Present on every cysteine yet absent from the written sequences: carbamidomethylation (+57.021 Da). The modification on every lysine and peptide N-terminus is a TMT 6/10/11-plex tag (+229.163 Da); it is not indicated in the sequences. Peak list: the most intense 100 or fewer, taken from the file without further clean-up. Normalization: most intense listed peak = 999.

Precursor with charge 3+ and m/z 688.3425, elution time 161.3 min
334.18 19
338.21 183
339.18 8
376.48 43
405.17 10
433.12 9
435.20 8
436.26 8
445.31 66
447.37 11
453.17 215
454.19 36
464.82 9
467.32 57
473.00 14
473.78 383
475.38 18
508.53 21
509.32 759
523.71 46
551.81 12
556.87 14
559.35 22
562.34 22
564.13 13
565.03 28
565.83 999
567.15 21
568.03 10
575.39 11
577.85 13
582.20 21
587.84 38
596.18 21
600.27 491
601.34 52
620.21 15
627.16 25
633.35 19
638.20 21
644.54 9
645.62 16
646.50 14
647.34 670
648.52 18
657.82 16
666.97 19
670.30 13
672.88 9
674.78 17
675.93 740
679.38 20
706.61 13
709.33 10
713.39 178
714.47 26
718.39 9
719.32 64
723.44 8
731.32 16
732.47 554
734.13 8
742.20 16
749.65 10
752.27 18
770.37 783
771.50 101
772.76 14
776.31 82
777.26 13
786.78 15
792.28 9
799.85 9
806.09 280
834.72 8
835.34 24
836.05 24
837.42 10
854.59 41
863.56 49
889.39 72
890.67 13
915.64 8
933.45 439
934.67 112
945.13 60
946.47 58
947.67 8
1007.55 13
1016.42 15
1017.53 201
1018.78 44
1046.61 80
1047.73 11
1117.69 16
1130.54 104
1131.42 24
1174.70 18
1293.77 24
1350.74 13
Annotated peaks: 338.21 (y2), 453.17 (y3), 600.27 (y4), 713.39 (y5), 770.37 (y6), 933.45 (y7), 467.32 (y7 2+), 1046.61 (y8), 523.71 (y8 2+), 559.35 (y9 2+), 587.84 (y10 2+), 719.32 (b4), 776.31 (b5), 889.39 (b6), 946.47 (b7), 473.78 (b7 2+), 1017.53 (b8), 509.32 (b8 2+), 1130.54 (b9), 565.83 (b9 2+), 1293.77 (b10), 647.34 (b10 2+), 675.93 (b11 2+), 732.47 (b12 2+), 806.09 (b13 2+), 863.56 (b14 2+), 945.13 (b15 2+), 582.20 (y4-H2O), 854.59 (b14-H2O 2+), 454.19 (y3 M+1), 601.34 (y4 M+1), 714.47 (y5 M+1), 771.50 (y6 M+1), 777.26 (b5 M+1), 1047.73 (y8 M+1), 1131.42 (b9 M+1)
Plausible peptides:
- CDDVGLGALYGLFDYR (confident, 99%)
Precursor mass error: +1.2 ppm | Intensity explained: 88% | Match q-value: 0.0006 | Precursor neutral mass: 2062.006 Da

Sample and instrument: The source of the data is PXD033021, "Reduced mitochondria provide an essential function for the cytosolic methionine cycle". Origin (species): Paratrimastix pyriformis. Experimental condition: material: cells; tmt channels: differential centrifugation subcellular fractions (LOPIT). Protease used: trypsin. Recorded with CID fragmentation (instrument: Orbitrap Fusion). Expect fragment mass errors of up to 0.5 m/z.